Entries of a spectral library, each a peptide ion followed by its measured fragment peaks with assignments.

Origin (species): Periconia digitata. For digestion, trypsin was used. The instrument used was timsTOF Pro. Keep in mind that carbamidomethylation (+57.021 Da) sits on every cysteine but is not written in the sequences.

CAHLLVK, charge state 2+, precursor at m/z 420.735
197.323 <43>
317.806 <34>
321.679 <15>
364.224 <49>
369.130 <60> = b3
371.124 <61>
371.419 <9>
455.223 <41>
467.210 <60>
468.226 <28>
472.342 <39> = y4
499.194 <35>
501.247 <41>
537.264 <39>
555.306 <29>
582.282 <43>
595.295 <100> = b5
609.403 <28> = y5
614.293 <24>
625.081 <22>
625.377 <60>
634.488 <43>
648.360 <34>
667.383 <39>
670.451 <52>
705.397 <56>
705.515 <5>
711.339 <28>
741.412 <44>
Chance of being right: 90%

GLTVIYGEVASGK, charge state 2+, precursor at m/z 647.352
148.650 <1>
227.142 <2>
231.075 <1>
254.145 <12> = b3-H2O
269.184 <2>
272.156 <7> = b3
285.149 <2>
291.163 <3> = y3
306.108 <1>
325.218 <2>
338.233 <2>
343.226 <5>
350.132 <2> = int. YGE
353.214 <15> = b4-H2O
362.199 <3> = y4
371.226 <4> = b4
403.187 <1>
419.262 <1>
421.219 <1>
435.217 <2>
438.303 <3>
445.226 <3>
449.200 <2> = int. YGEV
449.304 <1>
456.286 <2>
461.265 <2> = y5
467.230 <1>
470.226 <1>
484.313 <2> = b5
516.277 <4>
532.234 <2>
572.297 <2> = y6-H2O
574.553 <2>
587.332 <3>
590.309 <7> = y6
598.261 <2>
616.331 <2>
619.352 <2>
627.396 <1>
629.363 <5> = b6-H2O
633.326 <2>
637.775 <2>
640.303 <1>
649.303 <2>
651.442 <2>
659.370 <2>
682.297 <1>
684.330 <1>
792.409 <5>
810.394 <100> = y8
814.815 <2>
819.428 <2>
865.444 <1>
886.470 <2>
905.463 <1> = y9-H2O
923.478 <97> = y9
933.510 <1>
951.478 <7>
954.489 <3>
994.482 <1>
1022.549 <20> = y10
1123.602 <12> = y11
1275.675 <6>
1850.557 <1>
Chance of being right: 99%

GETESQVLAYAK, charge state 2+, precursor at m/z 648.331
288.115 <3> = b3
303.165 <4>
344.131 <4>
373.128 <6>
380.181 <3>
381.130 <4>
399.151 <8> = b4-H2O
440.758 <3>
452.252 <5> = y4
486.175 <3> = b5-H2O
504.187 <3> = b5
515.758 <5>
516.259 <9>
534.288 <3>
537.782 <6>
547.279 <3>
565.332 <18> = y5
591.312 <3>
594.243 <3>
612.305 <7>
630.302 <13>
632.250 <8> = b6
639.819 <19> = prec-NH3++
646.334 <4>
664.394 <24> = y6
713.282 <4>
725.340 <11>
731.316 <10> = b7
733.386 <5>
761.408 <8>
763.384 <14>
776.438 <3>
790.354 <5>
792.464 <28> = y7
793.456 <10>
826.405 <5> = b8-H2O
845.391 <6>
854.386 <20>
862.430 <6>
879.487 <100> = y8
905.506 <10>
964.468 <3>
967.465 <9>
968.469 <26>
990.523 <5> = y9-H2O
991.544 <6>
992.523 <4>
1008.533 <23> = y9
1039.505 <5>
1061.470 <4> = b10-NH3
1078.507 <3> = b10
1081.559 <32>
1083.499 <7>
1091.568 <35> = y10-H2O
1109.578 <26> = y10
1115.598 <4>
1136.562 <6>
1260.600 <12>
1261.455 <5>
1275.607 <7>
1277.627 <43>
1278.435 <6>
1294.657 <24>
1758.738 <4>
Chance of being right: 90%

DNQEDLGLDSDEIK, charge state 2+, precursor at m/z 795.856
341.113 <11> = b3-NH3
426.134 <6>
470.147 <5> = b4-NH3
487.176 <7> = b4
497.270 <6>
539.322 <29>
541.291 <10>
567.165 <4>
585.179 <7> = b5-NH3
602.212 <3> = b5
634.238 <4>
647.862 <4>
652.395 <8>
654.239 <4>
670.268 <7>
672.819 <7> = y12-NH3++
681.824 <7>
698.267 <5> = b6-NH3
706.329 <22> = y6
715.280 <11> = b6
717.276 <4>
724.346 <5>
726.317 <4>
730.335 <6>
734.366 <4>
736.818 <3>
738.348 <4> = y13++
740.332 <6>
744.301 <4>
750.344 <5>
772.383 <4>
774.788 <4>
819.408 <19> = y7
854.424 <6>
868.518 <5>
875.573 <4>
876.426 <88> = y8
885.395 <4> = b8
916.394 <8>
923.462 <5>
946.391 <3>
981.569 <4>
989.512 <28> = y9
1002.488 <4>
1035.560 <4>
1037.531 <8>
1053.549 <13>
1104.535 <51> = y10
1117.505 <8>
1135.290 <8>
1171.569 <4>
1216.490 <3>
1219.614 <5>
1233.572 <46> = y11
1345.618 <5>
1347.674 <11>
1361.638 <30> = y12
1373.566 <14>
1484.743 <10>
1572.685 <17>
1573.688 <29>
1576.715 <8>
1589.748 <100>
1591.718 <41>
Chance of being right: 99%